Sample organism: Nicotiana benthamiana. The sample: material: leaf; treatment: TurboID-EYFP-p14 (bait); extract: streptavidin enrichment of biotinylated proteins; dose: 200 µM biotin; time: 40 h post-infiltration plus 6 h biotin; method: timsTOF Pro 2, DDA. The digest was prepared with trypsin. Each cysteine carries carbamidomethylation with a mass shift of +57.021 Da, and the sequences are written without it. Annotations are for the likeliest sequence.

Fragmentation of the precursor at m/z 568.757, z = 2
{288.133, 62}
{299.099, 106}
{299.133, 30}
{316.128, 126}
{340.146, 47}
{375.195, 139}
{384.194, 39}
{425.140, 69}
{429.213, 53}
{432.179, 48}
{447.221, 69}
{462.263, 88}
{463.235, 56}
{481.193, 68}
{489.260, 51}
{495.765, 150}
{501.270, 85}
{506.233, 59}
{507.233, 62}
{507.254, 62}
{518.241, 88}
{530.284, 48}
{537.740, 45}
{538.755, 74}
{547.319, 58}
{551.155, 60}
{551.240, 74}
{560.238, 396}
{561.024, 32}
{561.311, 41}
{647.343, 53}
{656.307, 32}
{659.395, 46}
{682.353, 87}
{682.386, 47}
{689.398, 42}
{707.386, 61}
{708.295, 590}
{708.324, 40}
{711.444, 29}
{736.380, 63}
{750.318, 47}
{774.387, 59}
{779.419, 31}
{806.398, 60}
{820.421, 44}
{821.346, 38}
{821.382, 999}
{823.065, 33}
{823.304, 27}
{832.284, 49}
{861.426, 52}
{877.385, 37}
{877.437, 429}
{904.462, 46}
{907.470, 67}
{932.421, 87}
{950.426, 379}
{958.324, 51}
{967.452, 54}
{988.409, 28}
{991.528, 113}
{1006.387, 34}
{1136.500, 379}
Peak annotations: 288.133 [a2+]; 316.128 [b2+]; 375.195 [y3+]; 429.213 [b3+]; 506.233 [y4+]; 560.238 [prec-NH3++]; 708.295 [y6+]; 821.382 [y7+]; 932.421 [y8-H2O+]; 950.426 [y8+]; 1136.500 [prec+]
What it could be: {"WEISDMAER": 0.99}
Mods: none; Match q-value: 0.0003; Precursor neutral mass: 1135.499 Da